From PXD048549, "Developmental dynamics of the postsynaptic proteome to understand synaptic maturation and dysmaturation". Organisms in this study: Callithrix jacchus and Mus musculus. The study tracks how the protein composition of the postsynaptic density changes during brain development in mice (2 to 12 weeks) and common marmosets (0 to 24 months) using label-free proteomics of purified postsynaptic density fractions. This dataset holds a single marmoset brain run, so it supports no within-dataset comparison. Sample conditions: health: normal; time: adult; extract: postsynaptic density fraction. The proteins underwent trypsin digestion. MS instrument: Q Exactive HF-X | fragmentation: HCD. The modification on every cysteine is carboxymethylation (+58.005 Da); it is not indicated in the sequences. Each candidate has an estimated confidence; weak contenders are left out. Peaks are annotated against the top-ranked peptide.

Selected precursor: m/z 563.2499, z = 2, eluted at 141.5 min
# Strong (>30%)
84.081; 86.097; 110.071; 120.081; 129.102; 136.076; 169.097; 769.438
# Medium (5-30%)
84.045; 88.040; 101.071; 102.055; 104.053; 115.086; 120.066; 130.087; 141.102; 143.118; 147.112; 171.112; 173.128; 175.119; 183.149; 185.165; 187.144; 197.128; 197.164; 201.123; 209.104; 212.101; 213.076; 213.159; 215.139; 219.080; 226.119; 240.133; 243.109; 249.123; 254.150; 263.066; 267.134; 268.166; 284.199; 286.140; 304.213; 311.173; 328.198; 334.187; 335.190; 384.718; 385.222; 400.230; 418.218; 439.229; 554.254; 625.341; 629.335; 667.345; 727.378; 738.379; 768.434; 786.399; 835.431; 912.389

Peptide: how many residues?
9 residues.

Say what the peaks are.
84.045 = immonium E-H2O, 86.097 = immonium L/I, 88.040 = immonium D, 102.055 = a(1), 136.076 = immonium Y, 175.119 = y(1), 263.066 = a(2), 418.218 = y(7)^2+, 439.229 = y(3), 554.254 = y(4), 667.345 = y(5), 738.379 = y(6), 835.431 = y(7)

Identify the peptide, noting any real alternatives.
#1 ECPAIDYTR: very high, 99%

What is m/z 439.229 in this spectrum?
The ion at m/z 439.229 is y(3), corresponding to the last 3 residues (YTR), charge 1+.